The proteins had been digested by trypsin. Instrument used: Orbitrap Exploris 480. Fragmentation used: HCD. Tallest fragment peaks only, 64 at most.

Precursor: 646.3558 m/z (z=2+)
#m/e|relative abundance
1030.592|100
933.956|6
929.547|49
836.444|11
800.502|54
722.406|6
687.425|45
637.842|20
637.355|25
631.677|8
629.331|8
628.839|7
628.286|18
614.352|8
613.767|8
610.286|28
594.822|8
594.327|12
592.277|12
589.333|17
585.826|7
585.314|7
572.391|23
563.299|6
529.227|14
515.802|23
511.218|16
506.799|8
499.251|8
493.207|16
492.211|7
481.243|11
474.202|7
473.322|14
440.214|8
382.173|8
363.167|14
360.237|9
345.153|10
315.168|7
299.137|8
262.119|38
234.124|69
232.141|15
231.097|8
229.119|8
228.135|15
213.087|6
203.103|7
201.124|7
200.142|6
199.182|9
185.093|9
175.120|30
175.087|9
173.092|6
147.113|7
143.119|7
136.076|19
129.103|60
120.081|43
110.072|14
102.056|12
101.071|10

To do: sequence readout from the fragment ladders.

The precursor m/z of 646.3558 at charge 2+ translates to a neutral mass of 1290.697 Da.

y series, C-terminal end first, starting from the mass of water plus a proton (19.018):
y1 175.120: +156.102 = R
y2 232.141: +57.021 = G
y3 360.237: +128.096 = K
y4 473.322: +113.085 = L/I
y5 572.391: +99.069 = V
y6 687.425: +115.034 = D
y7 800.502: +113.077 = L/I
y8 929.547: +129.045 = E
y9 1030.592: +101.045 = T
From: last y ion; to: whole peptide (MH+); difference: 261.11 = a gap that may be F + N (this step gives no order)

b series read N-terminus first; origin at a proton (1.007):
b2 262.119: +261.112 = a gap that may be F + N (this step gives no order)
b3 363.167: +101.048 = T
b4 492.211: +129.044 = E

Result: [261.112 Da]TELDVLKGR, incomplete where a mass is shown. Read L as L or I.

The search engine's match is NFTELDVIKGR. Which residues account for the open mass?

NF weighs 261.111, for the gap of 261.112.
Whole peptide: calculated 1290.693 Da, measured 1290.697.

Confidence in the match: 0.99
Assigned peaks: 1030.59 (y9); 234.12 (a2); 800.50 (y7); 929.55 (y8); 687.43 (y6); 120.08 (Imm-F); 262.12 (b2); 175.12 (y1); 637.36 (precursor-H2O++); 515.80 (y9++); 572.39 (y5); 637.84 (precursor-NH3++); 589.33 (y10++); 232.14 (y2); 363.17 (b3); 473.32 (y4); 102.06 (Imm-E); 345.15 (b3-H2O); 360.24 (y3); 506.80 (y9-H2O++); 231.10 (int TE); 229.12 (int LD); 201.12 (int LD-CO); 492.21 (b4); 474.20 (b4-H2O); 203.10 (int TE-CO); 213.09 (int TE-H2O)